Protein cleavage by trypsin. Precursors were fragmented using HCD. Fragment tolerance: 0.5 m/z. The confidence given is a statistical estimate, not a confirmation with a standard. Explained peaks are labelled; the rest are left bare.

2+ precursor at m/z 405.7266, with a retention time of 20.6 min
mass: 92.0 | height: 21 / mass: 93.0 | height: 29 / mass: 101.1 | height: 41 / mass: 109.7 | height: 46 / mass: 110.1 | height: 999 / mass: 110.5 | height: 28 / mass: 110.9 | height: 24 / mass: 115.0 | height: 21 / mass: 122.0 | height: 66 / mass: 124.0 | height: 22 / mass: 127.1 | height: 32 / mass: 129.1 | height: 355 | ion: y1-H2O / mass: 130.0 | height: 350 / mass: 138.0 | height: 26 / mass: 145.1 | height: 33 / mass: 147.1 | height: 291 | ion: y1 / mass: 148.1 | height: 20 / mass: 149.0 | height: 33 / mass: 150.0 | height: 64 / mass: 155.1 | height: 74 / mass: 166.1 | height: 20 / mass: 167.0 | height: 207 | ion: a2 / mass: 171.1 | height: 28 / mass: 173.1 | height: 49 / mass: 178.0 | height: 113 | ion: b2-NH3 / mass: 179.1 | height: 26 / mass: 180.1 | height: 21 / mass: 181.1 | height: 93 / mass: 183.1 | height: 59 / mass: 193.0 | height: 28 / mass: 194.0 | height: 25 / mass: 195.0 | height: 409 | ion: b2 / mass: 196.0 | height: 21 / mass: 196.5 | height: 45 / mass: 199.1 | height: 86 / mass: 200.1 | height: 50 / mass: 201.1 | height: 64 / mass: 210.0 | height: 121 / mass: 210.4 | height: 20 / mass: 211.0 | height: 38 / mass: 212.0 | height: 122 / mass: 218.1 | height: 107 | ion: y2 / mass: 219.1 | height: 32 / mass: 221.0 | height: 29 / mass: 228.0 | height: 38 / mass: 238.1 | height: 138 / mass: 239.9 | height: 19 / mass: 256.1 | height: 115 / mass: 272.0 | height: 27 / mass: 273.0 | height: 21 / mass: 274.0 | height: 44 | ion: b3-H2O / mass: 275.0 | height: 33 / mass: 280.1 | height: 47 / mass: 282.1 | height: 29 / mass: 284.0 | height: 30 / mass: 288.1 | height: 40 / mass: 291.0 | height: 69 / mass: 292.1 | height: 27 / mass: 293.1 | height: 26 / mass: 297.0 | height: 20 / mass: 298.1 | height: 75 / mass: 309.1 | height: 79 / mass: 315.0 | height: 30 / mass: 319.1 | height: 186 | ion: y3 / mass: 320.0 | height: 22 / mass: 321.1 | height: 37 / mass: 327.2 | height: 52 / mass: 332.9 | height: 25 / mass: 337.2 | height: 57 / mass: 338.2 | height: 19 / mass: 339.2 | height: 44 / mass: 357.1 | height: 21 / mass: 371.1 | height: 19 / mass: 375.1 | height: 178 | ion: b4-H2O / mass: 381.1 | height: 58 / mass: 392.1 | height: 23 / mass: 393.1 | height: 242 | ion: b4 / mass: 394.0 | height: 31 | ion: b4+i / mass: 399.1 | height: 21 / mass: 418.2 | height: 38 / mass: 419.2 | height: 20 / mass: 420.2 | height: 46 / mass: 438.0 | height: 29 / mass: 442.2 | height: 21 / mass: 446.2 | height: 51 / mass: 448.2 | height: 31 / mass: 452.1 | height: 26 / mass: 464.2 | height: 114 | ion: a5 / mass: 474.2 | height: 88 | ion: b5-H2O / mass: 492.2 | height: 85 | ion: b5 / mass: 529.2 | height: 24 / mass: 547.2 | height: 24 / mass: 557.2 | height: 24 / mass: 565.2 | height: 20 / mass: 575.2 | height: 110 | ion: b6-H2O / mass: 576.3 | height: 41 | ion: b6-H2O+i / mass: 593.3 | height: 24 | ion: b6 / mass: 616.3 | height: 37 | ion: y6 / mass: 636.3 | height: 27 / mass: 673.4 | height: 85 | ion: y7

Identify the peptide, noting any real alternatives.
* HGPTVTAK (confidence 99%)

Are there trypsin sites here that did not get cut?
None.

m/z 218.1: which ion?
Peak m/z 218.1 -> y2: the last 2 residues (AK), charge 1+.

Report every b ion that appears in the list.
b2, b4, b5 and b6.